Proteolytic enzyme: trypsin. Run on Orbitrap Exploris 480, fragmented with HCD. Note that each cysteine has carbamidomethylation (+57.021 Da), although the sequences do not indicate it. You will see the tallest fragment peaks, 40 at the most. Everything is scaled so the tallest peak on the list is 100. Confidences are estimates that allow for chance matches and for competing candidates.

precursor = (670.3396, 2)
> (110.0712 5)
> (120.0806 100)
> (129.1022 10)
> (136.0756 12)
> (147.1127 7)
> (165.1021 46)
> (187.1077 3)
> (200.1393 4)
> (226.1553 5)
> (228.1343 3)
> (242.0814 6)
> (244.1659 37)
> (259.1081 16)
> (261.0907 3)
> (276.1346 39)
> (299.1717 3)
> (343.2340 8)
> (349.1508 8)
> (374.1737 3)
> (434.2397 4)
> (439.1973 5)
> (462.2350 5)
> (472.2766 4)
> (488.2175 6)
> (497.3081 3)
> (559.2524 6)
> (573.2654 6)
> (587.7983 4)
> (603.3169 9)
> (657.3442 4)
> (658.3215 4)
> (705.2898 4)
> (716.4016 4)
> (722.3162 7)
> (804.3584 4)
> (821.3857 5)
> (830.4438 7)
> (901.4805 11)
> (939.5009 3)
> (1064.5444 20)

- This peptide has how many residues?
  Residues: 11.

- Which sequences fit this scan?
  * FQYANIMEVPK: 99%

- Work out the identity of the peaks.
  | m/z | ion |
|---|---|
| 120.0806 | imm F |
| 129.1022 | y1-H2O |
| 136.0756 | imm Y |
| 147.1127 | y1 |
| 200.1393 | internal-NI-CO |
| 226.1553 | y2-H2O |
| 228.1343 | internal-NI |
| 244.1659 | y2 |
| 259.1081 | b2-NH3 |
| 261.0907 | internal-ME |
| 276.1346 | b2 |
| 299.1717 | internal-ANI |
| 343.2340 | y3 |
| 349.1508 | internal-YAN |
| 374.1737 | internal-IME |
| 439.1973 | b3 |
| 462.2350 | internal-YANI |
| 472.2766 | y4 |
| 488.2175 | internal-NIME |
| 587.7983 | y10-H2O++ |
| 603.3169 | y5 |
| 716.4016 | y6 |
| 830.4438 | y7 |
| 901.4805 | y8 |
| 1064.5444 | y9 |

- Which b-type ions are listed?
  b2 and b3.

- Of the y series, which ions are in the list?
  y1, y2, y3, y4, y5, y6, y7, y8 and y9.

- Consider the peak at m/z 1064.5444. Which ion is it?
  The ion observed at m/z 1064.5444 is y9. It represents the last 9 residues (YANIMEVPK), charge 1+.